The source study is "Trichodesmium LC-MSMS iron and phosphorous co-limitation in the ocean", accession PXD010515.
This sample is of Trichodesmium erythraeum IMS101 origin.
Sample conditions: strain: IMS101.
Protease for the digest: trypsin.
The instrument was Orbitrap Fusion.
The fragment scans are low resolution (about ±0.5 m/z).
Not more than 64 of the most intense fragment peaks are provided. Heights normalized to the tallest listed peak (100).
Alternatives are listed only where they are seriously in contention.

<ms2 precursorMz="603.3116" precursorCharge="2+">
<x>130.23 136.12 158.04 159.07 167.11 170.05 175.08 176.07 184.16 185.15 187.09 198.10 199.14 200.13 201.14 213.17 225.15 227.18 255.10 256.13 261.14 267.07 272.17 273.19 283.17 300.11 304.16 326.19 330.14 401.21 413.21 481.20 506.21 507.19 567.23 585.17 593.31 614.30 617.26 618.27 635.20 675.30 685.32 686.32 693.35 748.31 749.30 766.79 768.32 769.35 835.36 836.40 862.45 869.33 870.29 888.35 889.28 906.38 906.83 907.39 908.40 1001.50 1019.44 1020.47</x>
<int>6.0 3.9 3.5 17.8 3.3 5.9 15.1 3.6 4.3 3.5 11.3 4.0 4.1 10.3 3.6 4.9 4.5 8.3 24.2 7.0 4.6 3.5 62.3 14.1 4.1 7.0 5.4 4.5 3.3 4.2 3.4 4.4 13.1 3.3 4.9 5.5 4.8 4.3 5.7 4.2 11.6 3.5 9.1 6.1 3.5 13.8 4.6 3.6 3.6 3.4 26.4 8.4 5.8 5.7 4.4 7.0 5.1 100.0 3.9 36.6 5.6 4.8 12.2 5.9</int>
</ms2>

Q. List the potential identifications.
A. WIASLETTER - secure

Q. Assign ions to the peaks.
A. 175.08 y1 | 304.16 y2 | 506.21 y4 | 635.20 y5 | 748.31 y6 | 835.36 y7 | 906.38 y8 | 1019.44 y9 | 300.11 b2 | 158.04 y1-NH3 | 617.26 y5-H2O | 888.35 y8-H2O | 1001.50 y9-H2O | 272.17 a2 | 507.19 y4 M+1 | 749.30 y6 M+1 | 836.40 y7 M+1 | 1020.47 y9 M+1

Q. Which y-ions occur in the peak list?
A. y1, y2, y4, y5, y6, y7, y8 and y9.

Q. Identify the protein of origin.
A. DNA mismatch repair protein MutS (mutS, Q10YG4), residues 496 to 505.

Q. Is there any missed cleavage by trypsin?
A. None were missed.

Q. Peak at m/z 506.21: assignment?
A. The m/z 506.21 peak is y4, meaning the last 4 residues (TTER), charge 1+.